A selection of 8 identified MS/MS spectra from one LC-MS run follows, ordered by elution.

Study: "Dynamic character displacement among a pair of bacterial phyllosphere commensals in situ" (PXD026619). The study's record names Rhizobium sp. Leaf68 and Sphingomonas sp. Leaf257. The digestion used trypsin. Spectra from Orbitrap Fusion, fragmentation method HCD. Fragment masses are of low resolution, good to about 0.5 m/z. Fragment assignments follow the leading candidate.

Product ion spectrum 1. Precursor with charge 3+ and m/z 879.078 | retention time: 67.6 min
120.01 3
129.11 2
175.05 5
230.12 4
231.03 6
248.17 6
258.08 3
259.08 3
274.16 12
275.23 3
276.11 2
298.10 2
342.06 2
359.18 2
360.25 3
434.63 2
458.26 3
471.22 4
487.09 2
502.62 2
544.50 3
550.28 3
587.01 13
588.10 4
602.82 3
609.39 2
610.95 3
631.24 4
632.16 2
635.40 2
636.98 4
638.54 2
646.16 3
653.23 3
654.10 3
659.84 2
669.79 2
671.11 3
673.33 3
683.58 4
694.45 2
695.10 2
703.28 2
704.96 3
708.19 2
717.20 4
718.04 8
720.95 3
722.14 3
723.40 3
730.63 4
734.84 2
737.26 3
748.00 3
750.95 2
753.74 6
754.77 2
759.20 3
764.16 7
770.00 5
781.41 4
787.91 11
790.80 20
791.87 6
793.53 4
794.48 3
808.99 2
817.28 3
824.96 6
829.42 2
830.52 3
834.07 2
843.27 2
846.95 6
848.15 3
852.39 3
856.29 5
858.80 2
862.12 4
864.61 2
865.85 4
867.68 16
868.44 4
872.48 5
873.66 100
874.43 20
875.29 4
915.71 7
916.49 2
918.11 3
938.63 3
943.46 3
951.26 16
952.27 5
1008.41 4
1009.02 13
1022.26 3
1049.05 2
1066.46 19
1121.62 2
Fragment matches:
| m/z | ion |
|---|---|
| 175.05 | y1 |
| 274.16 | y2 |
| 631.24 | y5 |
| 872.48 | y7 |
| 790.80 | y12 2+ |
| 951.26 | y15 2+ |
| 1066.46 | y17 2+ |
| 943.46 | b8 |
| 248.17 | a2 |
| 120.01 | imm. F |
Rank 1: QFTQDDAHIFC[Carbamidomethyl]REDQIVEEVR (99%)

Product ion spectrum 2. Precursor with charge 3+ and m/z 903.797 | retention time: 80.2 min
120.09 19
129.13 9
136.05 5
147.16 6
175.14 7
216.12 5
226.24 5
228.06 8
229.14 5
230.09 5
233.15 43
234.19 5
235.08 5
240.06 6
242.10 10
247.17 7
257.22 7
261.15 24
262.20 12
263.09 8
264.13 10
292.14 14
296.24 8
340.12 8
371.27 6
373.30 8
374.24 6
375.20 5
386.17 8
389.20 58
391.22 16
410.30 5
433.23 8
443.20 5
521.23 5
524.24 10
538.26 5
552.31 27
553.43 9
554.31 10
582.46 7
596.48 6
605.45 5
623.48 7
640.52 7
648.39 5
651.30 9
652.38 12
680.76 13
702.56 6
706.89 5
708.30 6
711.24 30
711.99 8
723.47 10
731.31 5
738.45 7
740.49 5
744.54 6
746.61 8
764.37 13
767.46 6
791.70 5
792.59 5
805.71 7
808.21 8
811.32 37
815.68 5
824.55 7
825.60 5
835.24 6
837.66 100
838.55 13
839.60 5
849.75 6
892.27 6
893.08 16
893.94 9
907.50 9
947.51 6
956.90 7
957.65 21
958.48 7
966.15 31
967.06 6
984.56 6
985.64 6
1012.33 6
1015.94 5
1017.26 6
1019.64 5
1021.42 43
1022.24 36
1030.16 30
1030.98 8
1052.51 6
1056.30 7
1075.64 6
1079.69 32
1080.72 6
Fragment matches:
| m/z | ion |
|---|---|
| 147.16 | y1 |
| 391.22 | y3 |
| 554.31 | y4 |
| 764.37 | y6 |
| 652.38 | y11 2+ |
| 723.47 | y13 2+ |
| 837.66 | y15 2+ |
| 966.15 | y17 2+ |
| 1030.16 | y18 2+ |
| 1079.69 | y19 2+ |
| 261.15 | b2 |
| 389.20 | b3 |
| 552.31 | b4 |
| 651.30 | b5 |
| 907.50 | b7 |
| 129.13 | y1-H2O |
| 893.08 | y16-H2O 2+ |
| 233.15 | a2 |
| 120.09 | imm. F |
| 136.05 | imm. Y |
| 553.43 | b4 M+1 |
Rank 1: FIQYVQQEPMAAAQLRAPLYEDK (99%)

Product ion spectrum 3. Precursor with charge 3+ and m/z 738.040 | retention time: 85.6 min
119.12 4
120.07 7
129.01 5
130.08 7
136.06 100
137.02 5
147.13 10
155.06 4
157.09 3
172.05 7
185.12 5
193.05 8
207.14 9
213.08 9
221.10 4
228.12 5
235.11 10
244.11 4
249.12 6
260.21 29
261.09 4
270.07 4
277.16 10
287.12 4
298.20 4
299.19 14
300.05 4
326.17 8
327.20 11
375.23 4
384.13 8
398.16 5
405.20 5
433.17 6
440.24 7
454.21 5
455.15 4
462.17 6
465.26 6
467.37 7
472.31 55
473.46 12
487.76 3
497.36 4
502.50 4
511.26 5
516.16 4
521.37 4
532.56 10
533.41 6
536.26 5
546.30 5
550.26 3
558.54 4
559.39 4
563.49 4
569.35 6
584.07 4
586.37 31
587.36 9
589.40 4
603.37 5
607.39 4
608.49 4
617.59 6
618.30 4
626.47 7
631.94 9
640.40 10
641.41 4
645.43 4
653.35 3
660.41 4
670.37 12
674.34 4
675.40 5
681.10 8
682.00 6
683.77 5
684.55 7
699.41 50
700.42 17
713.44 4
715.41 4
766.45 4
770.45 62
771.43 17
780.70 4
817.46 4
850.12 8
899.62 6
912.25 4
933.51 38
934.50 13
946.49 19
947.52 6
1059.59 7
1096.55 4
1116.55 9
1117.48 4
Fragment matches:
| m/z | ion |
|---|---|
| 147.13 | y1 |
| 260.21 | y2 |
| 375.23 | y3 |
| 472.31 | y4 |
| 586.37 | y5 |
| 699.41 | y6 |
| 770.45 | y7 |
| 933.51 | y8 |
| 1096.55 | y9 |
| 899.62 | y15 2+ |
| 681.10 | y17 3+ |
| 172.05 | b2 |
| 287.12 | b3 |
| 670.37 | b6 |
| 817.46 | b7 |
| 946.49 | b8 |
| 1059.59 | b9 |
| 1116.55 | b10 |
| 640.40 | b11 2+ |
| 155.06 | b2-NH3 |
| 270.07 | b3-NH3 |
| 398.16 | b4-NH3 |
| 653.35 | b6-NH3 |
| 120.07 | imm. F |
| 136.06 | imm. Y |
| 473.46 | y4 M+1 |
| 587.36 | y5 M+1 |
| 700.42 | y6 M+1 |
| 771.43 | y7 M+1 |
| 934.50 | y8 M+1 |
| 947.52 | b8 M+1 |
| 1117.48 | b10 M+1 |
Rank 1: GNDQVRFELGYYALNPDIK (99%)

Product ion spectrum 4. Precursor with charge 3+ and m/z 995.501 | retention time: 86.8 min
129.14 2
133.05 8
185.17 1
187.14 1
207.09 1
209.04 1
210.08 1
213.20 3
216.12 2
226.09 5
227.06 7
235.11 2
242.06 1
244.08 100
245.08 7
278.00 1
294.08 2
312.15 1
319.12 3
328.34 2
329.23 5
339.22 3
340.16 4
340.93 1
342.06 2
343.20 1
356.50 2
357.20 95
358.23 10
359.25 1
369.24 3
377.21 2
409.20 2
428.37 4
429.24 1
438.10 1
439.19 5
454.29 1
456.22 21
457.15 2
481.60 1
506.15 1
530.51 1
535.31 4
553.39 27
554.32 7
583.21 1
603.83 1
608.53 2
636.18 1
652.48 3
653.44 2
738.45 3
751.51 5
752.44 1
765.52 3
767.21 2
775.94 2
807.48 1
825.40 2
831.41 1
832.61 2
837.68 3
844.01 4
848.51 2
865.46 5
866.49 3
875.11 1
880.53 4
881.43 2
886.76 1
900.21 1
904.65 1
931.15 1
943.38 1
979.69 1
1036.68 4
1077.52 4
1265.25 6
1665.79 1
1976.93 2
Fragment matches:
| m/z | ion |
|---|---|
| 319.12 | y3 |
| 652.48 | y6 |
| 765.52 | y7 |
| 880.53 | y8 |
| 1036.68 | y10 |
| 844.01 | y24 3+ |
| 244.08 | b2 |
| 357.20 | b3 |
| 751.51 | b7 |
| 226.09 | b2-H2O |
| 227.06 | b2-NH3 |
| 339.22 | b3-H2O |
| 340.16 | b3-NH3 |
| 216.12 | a2 |
| 329.23 | a3 |
| 428.37 | a4 |
| 456.22 | y4 or b4 |
| 553.39 | y5 or b5 |
| 358.23 | b3 M+1 |
| 653.44 | y6 M+1 |
| 752.44 | b7 M+1 |
| 881.43 | y8 M+1 |
Rank 1: DQIVPPTLNLDNPDEGTEGVDLVPHTAK (90%)

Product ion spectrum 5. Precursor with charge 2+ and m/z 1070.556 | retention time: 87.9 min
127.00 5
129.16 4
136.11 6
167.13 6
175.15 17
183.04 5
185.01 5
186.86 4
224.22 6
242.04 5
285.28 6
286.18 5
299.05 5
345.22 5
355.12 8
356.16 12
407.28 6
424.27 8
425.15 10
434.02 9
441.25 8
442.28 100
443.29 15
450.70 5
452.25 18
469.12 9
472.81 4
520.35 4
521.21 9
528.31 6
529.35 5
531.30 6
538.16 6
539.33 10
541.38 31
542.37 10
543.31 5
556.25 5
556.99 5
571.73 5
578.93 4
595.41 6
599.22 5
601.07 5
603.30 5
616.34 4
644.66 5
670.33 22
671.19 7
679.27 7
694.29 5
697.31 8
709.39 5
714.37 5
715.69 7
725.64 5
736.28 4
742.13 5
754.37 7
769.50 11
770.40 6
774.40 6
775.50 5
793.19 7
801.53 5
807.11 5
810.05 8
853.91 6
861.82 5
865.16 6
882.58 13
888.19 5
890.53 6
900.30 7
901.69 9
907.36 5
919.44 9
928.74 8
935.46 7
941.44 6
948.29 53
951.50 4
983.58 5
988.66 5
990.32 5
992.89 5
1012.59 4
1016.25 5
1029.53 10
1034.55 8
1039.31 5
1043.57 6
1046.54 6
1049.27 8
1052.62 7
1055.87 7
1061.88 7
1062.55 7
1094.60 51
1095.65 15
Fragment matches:
| m/z | ion |
|---|---|
| 175.15 | y1 |
| 345.22 | y3 |
| 442.28 | y4 |
| 541.38 | y5 |
| 670.33 | y6 |
| 769.50 | y7 |
| 882.58 | y8 |
| 1094.60 | y10 |
| 242.04 | b3 |
| 356.16 | b4 |
| 469.12 | b5 |
| 556.25 | b6 |
| 714.37 | b8 |
| 1046.54 | b11 |
| 424.27 | y4-H2O |
| 452.25 | b5-NH3 |
| 539.33 | b6-NH3 |
| 697.31 | b8-NH3 |
| 754.37 | b9-NH3 |
| 1029.53 | b11-NH3 |
| 127.00 | a2 |
| 441.25 | a5 |
| 528.31 | a6 |
| 443.29 | y4 M+1 |
| 542.37 | y5 M+1 |
| 671.19 | y6 M+1 |
| 770.40 | y7 M+1 |
| 1095.65 | y10 M+1 |
Rank 1: GPSNLSGTGFQPDIVEVPGIR (99%)

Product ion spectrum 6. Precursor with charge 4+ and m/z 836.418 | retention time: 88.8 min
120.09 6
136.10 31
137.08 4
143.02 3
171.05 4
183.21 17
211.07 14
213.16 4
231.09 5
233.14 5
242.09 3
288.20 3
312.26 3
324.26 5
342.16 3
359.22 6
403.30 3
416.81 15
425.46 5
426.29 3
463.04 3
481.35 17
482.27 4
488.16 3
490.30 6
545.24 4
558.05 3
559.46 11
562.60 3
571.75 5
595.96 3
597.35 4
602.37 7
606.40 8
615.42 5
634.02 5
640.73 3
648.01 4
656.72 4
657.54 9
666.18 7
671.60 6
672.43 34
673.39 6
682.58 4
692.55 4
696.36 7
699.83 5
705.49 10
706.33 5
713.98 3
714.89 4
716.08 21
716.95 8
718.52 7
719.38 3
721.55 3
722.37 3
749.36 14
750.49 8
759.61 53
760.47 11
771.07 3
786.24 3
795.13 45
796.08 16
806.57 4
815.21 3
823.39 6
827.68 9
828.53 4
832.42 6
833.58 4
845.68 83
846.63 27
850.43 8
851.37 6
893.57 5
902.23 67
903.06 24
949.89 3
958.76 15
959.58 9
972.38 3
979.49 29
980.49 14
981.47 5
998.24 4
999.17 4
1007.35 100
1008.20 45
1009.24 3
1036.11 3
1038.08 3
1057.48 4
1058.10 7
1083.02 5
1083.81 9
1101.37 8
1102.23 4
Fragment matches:
| m/z | ion |
|---|---|
| 359.22 | y3 |
| 718.52 | y6 |
| 559.46 | y10 2+ |
| 672.43 | y12 2+ |
| 716.08 | y13 2+ |
| 759.61 | y14 2+ |
| 795.13 | y15 2+ |
| 845.68 | y16 2+ |
| 902.23 | y17 2+ |
| 958.76 | y18 2+ |
| 1007.35 | y19 2+ |
| 1101.37 | y21 2+ |
| 288.20 | b2 |
| 488.16 | b4 |
| 545.24 | b5 |
| 602.37 | b6 |
| 749.36 | b7 |
| 850.43 | b8 |
| 979.49 | b9 |
| 827.68 | b15 2+ |
| 705.49 | y20 3+ or b13-H2O 2+ |
| 120.09 | imm. F |
| 136.10 | imm. Y |
| 719.38 | y6 M+1 |
| 750.49 | b7 M+1 |
| 980.49 | b9 M+1 |
Rank 1: RMEAGGFTEYSTPILTASSPEGARDFLVPSR (99%)

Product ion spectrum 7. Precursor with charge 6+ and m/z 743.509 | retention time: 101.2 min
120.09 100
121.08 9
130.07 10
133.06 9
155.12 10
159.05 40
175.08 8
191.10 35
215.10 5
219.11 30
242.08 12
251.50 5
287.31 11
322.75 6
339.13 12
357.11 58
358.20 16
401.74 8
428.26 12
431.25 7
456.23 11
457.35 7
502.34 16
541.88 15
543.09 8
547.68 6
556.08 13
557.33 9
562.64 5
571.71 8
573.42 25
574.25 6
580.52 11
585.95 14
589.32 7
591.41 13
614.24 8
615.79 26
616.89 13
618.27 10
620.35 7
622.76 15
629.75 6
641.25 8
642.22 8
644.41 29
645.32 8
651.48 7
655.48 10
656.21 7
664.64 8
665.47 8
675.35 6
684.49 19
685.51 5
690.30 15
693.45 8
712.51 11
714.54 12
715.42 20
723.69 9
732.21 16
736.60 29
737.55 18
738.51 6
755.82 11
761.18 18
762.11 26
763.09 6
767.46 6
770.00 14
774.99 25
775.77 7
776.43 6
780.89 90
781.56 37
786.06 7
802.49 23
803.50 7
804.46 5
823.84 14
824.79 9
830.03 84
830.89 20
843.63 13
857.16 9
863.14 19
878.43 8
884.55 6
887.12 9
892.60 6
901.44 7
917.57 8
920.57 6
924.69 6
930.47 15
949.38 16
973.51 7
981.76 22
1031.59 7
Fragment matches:
| m/z | ion |
|---|---|
| 175.08 | y1 |
| 431.25 | y3 |
| 502.34 | y4 |
| 573.42 | y5 |
| 287.31 | y5 2+ |
| 644.41 | y6 |
| 322.75 | y6 2+ |
| 715.42 | y7 |
| 802.49 | y8 |
| 401.74 | y8 2+ |
| 917.57 | y9 |
| 1031.59 | y10 |
| 615.79 | y13 2+ |
| 684.49 | y14 2+ |
| 780.89 | y23 3+ |
| 830.03 | y24 3+ |
| 219.11 | b2 |
| 878.43 | b14 2+ |
| 191.10 | a2 |
| 120.09 | imm. F |
| 159.05 | imm. W |
| 574.25 | y5 M+1 |
| 645.32 | y6 M+1 |
| 803.50 | y8 M+1 |
Rank 1: FAAC[Carbamidomethyl]FWHTFC[Carbamidomethyl]WPGSDVFGGGTFNRPWHAGANDSAAAAQKR (99%)

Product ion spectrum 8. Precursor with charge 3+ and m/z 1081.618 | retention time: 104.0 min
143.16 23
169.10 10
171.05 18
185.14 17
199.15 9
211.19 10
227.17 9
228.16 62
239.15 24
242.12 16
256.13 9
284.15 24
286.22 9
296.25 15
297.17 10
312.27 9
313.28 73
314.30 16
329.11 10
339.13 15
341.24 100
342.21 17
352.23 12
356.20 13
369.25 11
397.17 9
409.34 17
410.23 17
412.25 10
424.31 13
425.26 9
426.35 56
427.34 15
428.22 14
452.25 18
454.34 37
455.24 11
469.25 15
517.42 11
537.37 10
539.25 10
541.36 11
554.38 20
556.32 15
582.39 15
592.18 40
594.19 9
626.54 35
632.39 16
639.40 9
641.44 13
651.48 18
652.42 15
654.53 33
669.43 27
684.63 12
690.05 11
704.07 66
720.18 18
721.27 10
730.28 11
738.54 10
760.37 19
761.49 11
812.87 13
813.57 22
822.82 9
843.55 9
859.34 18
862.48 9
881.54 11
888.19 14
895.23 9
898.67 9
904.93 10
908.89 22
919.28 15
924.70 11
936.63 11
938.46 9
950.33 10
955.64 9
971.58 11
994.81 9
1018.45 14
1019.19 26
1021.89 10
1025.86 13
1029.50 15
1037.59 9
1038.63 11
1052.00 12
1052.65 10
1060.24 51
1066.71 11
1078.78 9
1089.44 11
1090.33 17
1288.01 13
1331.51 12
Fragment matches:
| m/z | ion |
|---|---|
| 517.42 | y5 |
| 632.39 | y6 |
| 592.18 | y11 2+ |
| 862.48 | y18 2+ |
| 919.28 | y19 2+ |
| 1025.86 | y21 2+ |
| 1288.01 | y26 2+ |
| 1331.51 | y27 2+ |
| 171.05 | b2 |
| 228.16 | b3 |
| 341.24 | b4 |
| 454.34 | b5 |
| 582.39 | b6 |
| 669.43 | b7 |
| 881.54 | b9 |
| 654.53 | b13 2+ |
| 704.07 | b14 2+ |
| 938.46 | b19 2+ |
| 143.16 | a2 |
| 313.28 | a4 |
| 426.35 | a5 |
| 554.38 | a6 |
| 641.44 | a7 |
| 1037.59 | a11 |
| 455.24 | b5 M+1 |
Rank 1: GIGLIQSPDAIQNVLVGEAGGAPVLIKDVATVK (99%)